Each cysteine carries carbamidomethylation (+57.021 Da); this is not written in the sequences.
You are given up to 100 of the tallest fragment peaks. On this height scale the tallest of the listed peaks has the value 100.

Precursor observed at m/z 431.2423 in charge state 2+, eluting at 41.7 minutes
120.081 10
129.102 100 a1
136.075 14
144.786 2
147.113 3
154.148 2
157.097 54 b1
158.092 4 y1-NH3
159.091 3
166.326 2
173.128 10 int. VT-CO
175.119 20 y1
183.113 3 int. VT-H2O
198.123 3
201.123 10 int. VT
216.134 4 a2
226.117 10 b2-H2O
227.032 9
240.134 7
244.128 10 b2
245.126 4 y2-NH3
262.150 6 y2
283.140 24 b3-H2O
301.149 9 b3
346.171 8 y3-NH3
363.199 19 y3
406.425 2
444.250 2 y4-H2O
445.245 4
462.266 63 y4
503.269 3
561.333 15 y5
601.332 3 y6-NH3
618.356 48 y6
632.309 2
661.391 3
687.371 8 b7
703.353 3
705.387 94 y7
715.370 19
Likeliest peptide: (+43.01)-LSGVVTSR 90%
Modified residues: carbamylation on the N-terminus
Theoretical neutral mass: 860.4716 Da
Intensity explained: 85%
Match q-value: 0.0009
Measured neutral mass: 860.470 Da
Order taken from the database: none

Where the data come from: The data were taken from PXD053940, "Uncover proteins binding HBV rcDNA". The sample material stems from Homo sapiens. Sample conditions: strain: HepG2-NTCP-K7; material: cell extract; time: 5 min; extract: streptavidin bead pull-down, urea elution. Protease for the digest: trypsin. Measured on Orbitrap Exploris 480 (HCD).